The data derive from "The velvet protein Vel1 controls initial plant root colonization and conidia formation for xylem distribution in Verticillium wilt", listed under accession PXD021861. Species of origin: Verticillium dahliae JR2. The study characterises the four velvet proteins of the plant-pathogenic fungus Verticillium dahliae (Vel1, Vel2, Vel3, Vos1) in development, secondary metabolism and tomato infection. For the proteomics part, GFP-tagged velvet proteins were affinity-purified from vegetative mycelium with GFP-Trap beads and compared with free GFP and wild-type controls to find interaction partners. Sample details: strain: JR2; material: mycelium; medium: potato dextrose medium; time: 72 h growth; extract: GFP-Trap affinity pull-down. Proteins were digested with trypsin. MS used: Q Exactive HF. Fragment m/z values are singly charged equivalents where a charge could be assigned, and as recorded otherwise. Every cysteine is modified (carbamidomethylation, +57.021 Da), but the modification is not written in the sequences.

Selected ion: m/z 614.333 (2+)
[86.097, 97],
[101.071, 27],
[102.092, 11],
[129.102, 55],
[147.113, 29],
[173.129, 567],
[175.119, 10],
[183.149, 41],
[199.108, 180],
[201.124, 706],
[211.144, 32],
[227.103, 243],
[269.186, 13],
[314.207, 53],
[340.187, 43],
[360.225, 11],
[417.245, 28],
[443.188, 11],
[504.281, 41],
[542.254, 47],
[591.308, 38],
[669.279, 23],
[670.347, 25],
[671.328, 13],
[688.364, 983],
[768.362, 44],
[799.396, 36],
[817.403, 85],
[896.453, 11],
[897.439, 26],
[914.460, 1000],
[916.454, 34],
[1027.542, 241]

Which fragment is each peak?
y1 +K 147.113 | y3 +NV 360.225 | y4 +G 417.245 | y5 +S 504.281 | y6 +S 591.308 | y7 +P 688.364 | y8 +E 817.403 | y9 +P 914.460 | y10 +L 1027.542 | b2 +TV 201.124 | b3 +L 314.207 | y1-H2O 129.102 | y7-H2O 670.347 | y7-NH3 671.328 | y8-H2O 799.396 | y9-H2O 896.453 | y9-NH3 897.439 | a2 173.129 | LP-CO internal 183.149 | PE-CO internal 199.108 | LP internal 211.144 | PE internal 227.103 | LPE internal 340.187 | PSSGN internal 443.188 | PSSGNV internal 542.254 | imm. L/I 86.097

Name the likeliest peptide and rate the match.
  TVLPEPSSGNVK	99%

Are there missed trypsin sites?
None were missed.

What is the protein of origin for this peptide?
NADH-cytochrome b5 reductase (BJF96_g4356, A0A2J8C656), residues 280 to 291.

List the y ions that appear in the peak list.
y1, y3, y4, y5, y6, y7, y8, y9 and y10.